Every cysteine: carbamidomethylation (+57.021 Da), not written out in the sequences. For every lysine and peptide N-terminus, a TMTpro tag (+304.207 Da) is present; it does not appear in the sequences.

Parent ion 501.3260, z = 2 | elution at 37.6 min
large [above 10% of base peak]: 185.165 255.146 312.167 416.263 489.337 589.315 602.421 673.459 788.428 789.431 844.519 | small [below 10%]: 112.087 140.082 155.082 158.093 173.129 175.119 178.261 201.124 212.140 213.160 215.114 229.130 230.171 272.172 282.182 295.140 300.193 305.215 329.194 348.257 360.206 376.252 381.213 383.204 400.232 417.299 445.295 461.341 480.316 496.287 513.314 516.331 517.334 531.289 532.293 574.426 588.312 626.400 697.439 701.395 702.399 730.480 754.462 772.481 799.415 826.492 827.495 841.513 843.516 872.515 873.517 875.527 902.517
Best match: ALLAGPR (confidence 0.99)
Theoretical neutral mass: 1000.6354 Da; Precursor error: +2.0 ppm; Backbone bonds with an ion: 6 of 6; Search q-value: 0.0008; Organism: Mus musculus; Neutral mass: 1000.637 Da; Stretches of unproven order: none
Identified fragments:
175.119  y1
272.172  y2
329.194  y3
400.232  y4
513.314  y5
626.400  y6
376.252  b1
489.337  b2
602.421  b3
673.459  b4
730.480  b5
158.093  y1-17
255.146  y2-17
312.167  y3-17
383.204  y4-17
496.287  y5-17
348.257  a1
461.341  a2
574.426  a3
112.087  imm R-17
305.215  tag ion

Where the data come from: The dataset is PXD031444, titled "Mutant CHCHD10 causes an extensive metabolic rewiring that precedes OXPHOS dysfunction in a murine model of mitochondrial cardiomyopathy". organism=Mus musculus. The sample: material: heart. Digested with trypsin. Mass spectrometer: Orbitrap Fusion Lumos. Fragmentation method: HCD.